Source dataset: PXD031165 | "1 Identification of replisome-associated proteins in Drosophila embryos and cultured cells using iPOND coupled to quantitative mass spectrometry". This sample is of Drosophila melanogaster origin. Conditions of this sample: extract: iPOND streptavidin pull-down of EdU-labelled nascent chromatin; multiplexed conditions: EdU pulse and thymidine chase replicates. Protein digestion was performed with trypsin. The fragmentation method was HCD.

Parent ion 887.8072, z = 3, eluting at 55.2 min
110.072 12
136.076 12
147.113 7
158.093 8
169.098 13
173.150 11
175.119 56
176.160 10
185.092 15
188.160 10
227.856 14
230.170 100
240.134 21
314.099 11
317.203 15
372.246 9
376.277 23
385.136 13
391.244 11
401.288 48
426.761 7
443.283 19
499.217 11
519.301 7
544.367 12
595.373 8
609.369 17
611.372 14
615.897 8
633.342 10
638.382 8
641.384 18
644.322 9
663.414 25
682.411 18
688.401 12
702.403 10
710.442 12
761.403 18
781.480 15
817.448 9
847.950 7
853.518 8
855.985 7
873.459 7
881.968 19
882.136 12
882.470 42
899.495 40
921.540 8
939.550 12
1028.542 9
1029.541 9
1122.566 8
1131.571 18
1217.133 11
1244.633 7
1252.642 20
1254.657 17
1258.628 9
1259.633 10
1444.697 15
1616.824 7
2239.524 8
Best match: [+229.1629]-STTNQVK[+229.1629]GETEEPSQADLLR
Certainty: 0.99
Mods: a TMT 6/10/11-plex tag on the N-terminus and a TMT 6/10/11-plex tag on K7; Precursor error: -0.9 ppm; Intensity explained: 48%; Cleavages seen: 10 of 19; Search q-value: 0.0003; Observed mass: 2660.400 Da
Annotation:
175.119 → y_1
401.288 → y_3
899.495 → y_8
1028.542 → y_9
1258.628 → y_11
1444.697 → y_13
317.203 → b_1
519.301 → b_3
633.342 → b_4
761.403 → b_5
609.369 → b_7(2+)
702.403 → b_9(2+)
817.448 → b_11(2+)
881.968 → b_12(2+)
158.093 → y_1-NH3
882.470 → y_8-NH3
873.459 → b_12-NH3(2+)
882.136 → p-NH3(3+)
499.217 → int PSQAD
230.170 → whole tag
1029.541 → y_9 M+1
1259.633 → y_11 M+1